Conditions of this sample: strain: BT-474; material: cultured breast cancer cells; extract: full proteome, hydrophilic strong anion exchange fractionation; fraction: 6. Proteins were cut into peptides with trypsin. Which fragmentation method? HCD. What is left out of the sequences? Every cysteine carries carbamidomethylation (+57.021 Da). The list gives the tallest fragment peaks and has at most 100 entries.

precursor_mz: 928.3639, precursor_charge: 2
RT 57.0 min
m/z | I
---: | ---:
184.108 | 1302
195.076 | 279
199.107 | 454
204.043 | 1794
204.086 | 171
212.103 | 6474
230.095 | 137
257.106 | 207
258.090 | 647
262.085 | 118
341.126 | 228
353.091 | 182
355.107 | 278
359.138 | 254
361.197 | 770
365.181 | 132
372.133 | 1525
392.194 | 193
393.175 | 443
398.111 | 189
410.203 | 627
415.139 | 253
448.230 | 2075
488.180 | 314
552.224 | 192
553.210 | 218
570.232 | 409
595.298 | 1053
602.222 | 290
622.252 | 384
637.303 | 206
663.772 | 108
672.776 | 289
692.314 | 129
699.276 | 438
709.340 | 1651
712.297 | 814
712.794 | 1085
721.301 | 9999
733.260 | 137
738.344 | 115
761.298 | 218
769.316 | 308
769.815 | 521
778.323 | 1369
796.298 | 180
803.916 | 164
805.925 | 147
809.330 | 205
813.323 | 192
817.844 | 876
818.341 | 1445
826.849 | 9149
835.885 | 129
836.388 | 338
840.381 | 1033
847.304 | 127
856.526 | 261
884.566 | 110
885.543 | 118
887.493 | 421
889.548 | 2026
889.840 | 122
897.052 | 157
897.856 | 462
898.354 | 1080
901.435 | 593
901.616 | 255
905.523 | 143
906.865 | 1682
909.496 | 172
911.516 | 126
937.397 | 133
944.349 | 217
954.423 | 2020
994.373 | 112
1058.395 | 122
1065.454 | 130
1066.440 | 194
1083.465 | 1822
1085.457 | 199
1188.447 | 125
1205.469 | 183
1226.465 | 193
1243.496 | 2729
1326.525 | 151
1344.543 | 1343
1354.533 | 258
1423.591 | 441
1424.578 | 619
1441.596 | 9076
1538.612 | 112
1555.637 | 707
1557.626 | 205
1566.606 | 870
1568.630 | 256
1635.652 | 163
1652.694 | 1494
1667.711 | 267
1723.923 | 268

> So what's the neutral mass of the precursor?
Using (m/z − 1.00728) × 2, the mass is 1854.713 Da.

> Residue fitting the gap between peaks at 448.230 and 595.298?
Subtraction gives 147.068, which matches the residue mass of phenylalanine (F) (147.068).

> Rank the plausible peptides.
[+43.0058]-CPNPTCENMNFSWR 0.99

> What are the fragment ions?
721.301 -> y11^2+; 826.849 -> y13^2+; 1441.596 -> y11; 212.103 -> int. PN; 1243.496 -> y9; 448.230 -> y3; 954.423 -> y7; 1083.465 -> y8; 204.043 -> b1; 709.340 -> y5; 1652.694 -> y13; 818.341 -> y13-NH3^2+; 778.323 -> y12^2+; 1344.543 -> y10; 184.108 -> int. PN-CO; 712.794 -> y11-NH3^2+; 595.298 -> y4; 840.381 -> y6; 817.844 -> y13-H2O^2+; 712.297 -> y11-H2O^2+; 361.197 -> y2; 1555.637 -> y12; 410.203 -> int. PNPT; 1424.578 -> y11-NH3; 769.815 -> y12-NH3^2+; 199.107 -> int. PT; 1423.591 -> y11-H2O; 699.276 -> int. PNPTCE; 570.232 -> int. PNPTC; 622.252 -> y9^2+; 488.180 -> int. PTCE; 769.316 -> y12-H2O^2+; 602.222 -> int. PTCEN; 672.776 -> y10^2+; 359.138 -> int. PTC; 415.139 -> b3; 341.126 -> int. PTC-H2O; 1066.440 -> y8-NH3; 1226.465 -> y9-NH3; 398.111 -> b3-NH3; 1635.652 -> y13-NH3; 1326.525 -> y10-H2O; 733.260 -> int. PTCENM; 937.397 -> y7-NH3; 1065.454 -> y8-H2O; 692.314 -> y5-NH3; 262.085 -> int. TC; 1538.612 -> y12-NH3; 663.772 -> y10-H2O^2+

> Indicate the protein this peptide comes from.
RNA-binding protein FUS (FUS, P35637), residues 428 to 441.

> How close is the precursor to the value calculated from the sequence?
m/z calculated: 928.3691. Resulting error: -5.6 ppm.

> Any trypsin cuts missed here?
Missed cleavages: none.